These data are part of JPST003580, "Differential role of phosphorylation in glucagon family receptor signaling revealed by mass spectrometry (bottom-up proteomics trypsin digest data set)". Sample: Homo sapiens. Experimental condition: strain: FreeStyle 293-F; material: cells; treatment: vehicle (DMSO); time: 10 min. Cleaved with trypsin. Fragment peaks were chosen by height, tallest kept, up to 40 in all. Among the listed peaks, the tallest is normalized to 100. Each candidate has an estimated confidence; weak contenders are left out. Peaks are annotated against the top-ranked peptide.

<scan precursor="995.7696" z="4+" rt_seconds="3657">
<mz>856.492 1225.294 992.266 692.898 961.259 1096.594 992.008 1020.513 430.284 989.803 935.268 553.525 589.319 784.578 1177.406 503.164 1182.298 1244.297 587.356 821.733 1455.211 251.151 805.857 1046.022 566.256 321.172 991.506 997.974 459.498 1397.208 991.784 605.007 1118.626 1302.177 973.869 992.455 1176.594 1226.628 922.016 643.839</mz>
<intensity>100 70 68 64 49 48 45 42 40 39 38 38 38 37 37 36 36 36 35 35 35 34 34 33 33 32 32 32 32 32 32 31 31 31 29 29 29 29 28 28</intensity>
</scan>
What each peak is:
y8+ 856.492
y13++ 692.898
y4+ 430.284
b24++ 1455.211
b4+ 566.256
precursor-NH3++++ 991.506
y23++ 1302.177
First choice: [Carbamidomethyl]-LHEEEIQELQAQIQEQHVQIDVDVSKPDLTAALR (very low); alternatively LHE[Carbamidomethyl]EEIQELQAQIQEQHVQIDVDVSKPDLTAALR (very low); alternatively LHEE[Carbamidomethyl]EIQELQAQIQEQHVQIDVDVSKPDLTAALR (very low)
Same sequence; the site is what is uncertain.
Measured neutral mass: 3979.049 Da